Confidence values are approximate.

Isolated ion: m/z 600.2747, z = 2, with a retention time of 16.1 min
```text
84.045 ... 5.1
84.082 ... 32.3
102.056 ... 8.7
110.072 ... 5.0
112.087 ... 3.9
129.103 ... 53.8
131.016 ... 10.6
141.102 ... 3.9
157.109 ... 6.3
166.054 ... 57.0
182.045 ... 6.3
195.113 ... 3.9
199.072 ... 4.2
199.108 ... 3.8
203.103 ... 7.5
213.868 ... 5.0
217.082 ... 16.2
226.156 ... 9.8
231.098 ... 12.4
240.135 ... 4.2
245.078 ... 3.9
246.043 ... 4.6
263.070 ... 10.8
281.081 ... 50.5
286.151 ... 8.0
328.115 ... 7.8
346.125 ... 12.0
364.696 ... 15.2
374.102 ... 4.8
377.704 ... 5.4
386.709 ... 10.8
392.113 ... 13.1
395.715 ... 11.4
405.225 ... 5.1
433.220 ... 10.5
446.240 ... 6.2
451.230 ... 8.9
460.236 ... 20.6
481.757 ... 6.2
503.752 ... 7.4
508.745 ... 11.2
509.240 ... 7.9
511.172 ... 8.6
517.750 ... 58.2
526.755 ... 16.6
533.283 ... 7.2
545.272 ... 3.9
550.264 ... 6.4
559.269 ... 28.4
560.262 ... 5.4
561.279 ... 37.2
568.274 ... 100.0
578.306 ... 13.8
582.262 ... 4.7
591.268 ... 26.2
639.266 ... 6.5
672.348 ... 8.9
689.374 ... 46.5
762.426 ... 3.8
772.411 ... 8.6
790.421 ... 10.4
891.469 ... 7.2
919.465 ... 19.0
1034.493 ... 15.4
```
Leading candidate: REFQKTEDM(+15.99)
Probability correct: 99%
Modifications: oxidation on M9; Calculated monoisotopic mass: 1198.5288 Da; Intensity explained: 73%; Bonds covered: 7 of 8; Neutral mass: 1198.535 Da; Order taken from the database: R1-E2
Fragment ions:
```text
84.045 ... 5.1 <Imm-E-H2O>
84.082 ... 32.3 <Imm-K-NH3>
102.056 ... 8.7 <Imm-E>
110.072 ... 5.0 <unassigned>
112.087 ... 3.9 <Imm-R-NH3>
129.103 ... 53.8 <unassigned>
131.016 ... 10.6 <unassigned>
141.102 ... 3.9 <unassigned>
157.109 ... 6.3 <unassigned>
166.054 ... 57.0 <y1>
182.045 ... 6.3 <unassigned>
195.113 ... 3.9 <unassigned>
199.072 ... 4.2 <unassigned>
199.108 ... 3.8 <unassigned>
203.103 ... 7.5 <int(TE-CO)>
213.868 ... 5.0 <unassigned>
217.082 ... 16.2 <y2-CH4SO>
226.156 ... 9.8 <unassigned>
231.098 ... 12.4 <int(TE)>
240.135 ... 4.2 <unassigned>
245.078 ... 3.9 <int(ED)>
246.043 ... 4.6 <unassigned>
263.070 ... 10.8 <y2-H2O>
281.081 ... 50.5 <y2>
286.151 ... 8.0 <b2>
328.115 ... 7.8 <unassigned>
346.125 ... 12.0 <y3-CH4SO>
364.696 ... 15.2 <unassigned>
374.102 ... 4.8 <unassigned>
377.704 ... 5.4 <unassigned>
386.709 ... 10.8 <b6-H2O^2+>
392.113 ... 13.1 <y3-H2O>
395.715 ... 11.4 <b6^2+>
405.225 ... 5.1 <a3>
433.220 ... 10.5 <b3>
446.240 ... 6.2 <unassigned>
451.230 ... 8.9 <b7-H2O^2+>
460.236 ... 20.6 <b7^2+>
481.757 ... 6.2 <unassigned>
503.752 ... 7.4 <unassigned>
508.745 ... 11.2 <b8-H2O^2+>
509.240 ... 7.9 <b8-NH3^2+>
511.172 ... 8.6 <y4>
517.750 ... 58.2 <b8^2+>
526.755 ... 16.6 <unassigned>
533.283 ... 7.2 <a4>
545.272 ... 3.9 <unassigned>
550.264 ... 6.4 <unassigned>
559.269 ... 28.4 <unassigned>
560.262 ... 5.4 <unassigned>
561.279 ... 37.2 <b4>
568.274 ... 100.0 <precursor-CH4SO^2+>
578.306 ... 13.8 <unassigned>
582.262 ... 4.7 <unassigned>
591.268 ... 26.2 <precursor-H2O^2+>
639.266 ... 6.5 <y5>
672.348 ... 8.9 <b5-NH3>
689.374 ... 46.5 <b5>
762.426 ... 3.8 <a6>
772.411 ... 8.6 <b6-H2O>
790.421 ... 10.4 <b6>
891.469 ... 7.2 <a7>
919.465 ... 19.0 <b7>
1034.493 ... 15.4 <b8>
```

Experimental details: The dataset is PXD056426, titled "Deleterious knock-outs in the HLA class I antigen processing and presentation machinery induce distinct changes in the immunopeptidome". Derived from Homo sapiens. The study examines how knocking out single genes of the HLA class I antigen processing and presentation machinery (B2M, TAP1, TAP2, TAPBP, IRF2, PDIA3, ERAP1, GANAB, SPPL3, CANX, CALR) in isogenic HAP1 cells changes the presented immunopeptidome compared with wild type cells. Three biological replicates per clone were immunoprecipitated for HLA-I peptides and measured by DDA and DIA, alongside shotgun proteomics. Recorded for this sample: strain: HAP1; material: cultured cells; extract: HLA class I immunopeptides (W6/32 immunoprecipitation). These peptides were analyzed without prior protease digestion. Instrument: Q Exactive HF, HCD.